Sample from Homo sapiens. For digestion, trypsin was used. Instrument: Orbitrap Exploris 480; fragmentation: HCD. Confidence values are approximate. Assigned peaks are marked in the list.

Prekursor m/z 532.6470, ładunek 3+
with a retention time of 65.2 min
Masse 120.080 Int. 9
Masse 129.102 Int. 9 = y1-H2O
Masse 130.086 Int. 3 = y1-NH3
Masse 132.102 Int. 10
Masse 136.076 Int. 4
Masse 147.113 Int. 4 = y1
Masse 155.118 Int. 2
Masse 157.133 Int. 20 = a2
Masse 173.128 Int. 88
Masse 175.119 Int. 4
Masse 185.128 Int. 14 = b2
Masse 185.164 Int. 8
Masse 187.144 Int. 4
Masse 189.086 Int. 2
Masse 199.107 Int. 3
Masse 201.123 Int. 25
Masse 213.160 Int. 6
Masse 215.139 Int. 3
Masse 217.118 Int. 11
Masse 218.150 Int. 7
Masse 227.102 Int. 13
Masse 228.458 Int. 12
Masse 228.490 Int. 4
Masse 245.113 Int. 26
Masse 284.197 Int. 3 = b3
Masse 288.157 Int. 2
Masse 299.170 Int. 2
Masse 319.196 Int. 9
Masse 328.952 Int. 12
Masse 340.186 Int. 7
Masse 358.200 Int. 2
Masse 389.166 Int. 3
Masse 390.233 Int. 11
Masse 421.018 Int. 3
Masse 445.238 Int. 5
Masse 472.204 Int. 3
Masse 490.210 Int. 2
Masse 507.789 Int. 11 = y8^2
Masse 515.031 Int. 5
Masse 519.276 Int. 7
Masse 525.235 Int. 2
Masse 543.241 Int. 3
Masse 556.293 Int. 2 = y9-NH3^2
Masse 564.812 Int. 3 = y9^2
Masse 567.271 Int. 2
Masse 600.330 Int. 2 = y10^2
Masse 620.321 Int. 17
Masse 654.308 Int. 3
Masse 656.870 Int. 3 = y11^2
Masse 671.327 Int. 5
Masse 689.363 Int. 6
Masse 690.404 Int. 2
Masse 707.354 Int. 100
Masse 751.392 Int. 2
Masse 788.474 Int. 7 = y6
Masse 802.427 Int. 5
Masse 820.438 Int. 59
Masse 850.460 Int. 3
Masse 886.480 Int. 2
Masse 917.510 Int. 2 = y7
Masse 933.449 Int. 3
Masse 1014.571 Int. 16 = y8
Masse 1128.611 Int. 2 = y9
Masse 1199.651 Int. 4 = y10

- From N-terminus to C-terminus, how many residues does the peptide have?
  14 residues long.

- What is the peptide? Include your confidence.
  - ALVLANPEVSLWRK 0.99

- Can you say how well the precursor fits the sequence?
  With a calculated m/z of 532.6471, the error comes to -0.2 ppm.